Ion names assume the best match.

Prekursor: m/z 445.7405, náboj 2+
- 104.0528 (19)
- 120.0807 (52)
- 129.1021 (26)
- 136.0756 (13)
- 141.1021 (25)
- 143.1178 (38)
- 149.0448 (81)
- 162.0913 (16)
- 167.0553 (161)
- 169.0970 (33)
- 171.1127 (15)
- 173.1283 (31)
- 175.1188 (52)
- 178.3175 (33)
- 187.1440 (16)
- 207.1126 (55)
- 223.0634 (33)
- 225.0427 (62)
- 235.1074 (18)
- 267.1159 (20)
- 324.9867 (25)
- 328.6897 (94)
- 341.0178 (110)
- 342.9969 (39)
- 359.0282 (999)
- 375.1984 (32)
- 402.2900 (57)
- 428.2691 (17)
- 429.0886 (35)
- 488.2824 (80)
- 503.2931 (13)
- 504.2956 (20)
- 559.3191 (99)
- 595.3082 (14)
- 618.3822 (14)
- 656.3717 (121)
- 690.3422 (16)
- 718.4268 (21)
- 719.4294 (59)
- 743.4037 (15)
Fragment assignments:
175.1188: y1
375.1984: y3
488.2824: y4
559.3191: y5
656.3717: y6
328.6897: y6(2+)
743.4037: y7
235.1074: b2
207.1126: a2
120.0807: imm(F)
Match: FSPALAER (confidence 99%)
Mods: none
Elemental formula: C40H63N11O12
Observed mass: 889.466 Da
Order not shown by the fragments: A6-E7

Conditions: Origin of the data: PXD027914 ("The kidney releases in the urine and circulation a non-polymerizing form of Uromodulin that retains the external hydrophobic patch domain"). Recorded for this sample: organism: Homo sapiens; method: Orbitrap Fusion Lumos, trypsin digest, EThcD. enzyme=trypsin. For these spectra the fragmentation method was HCD.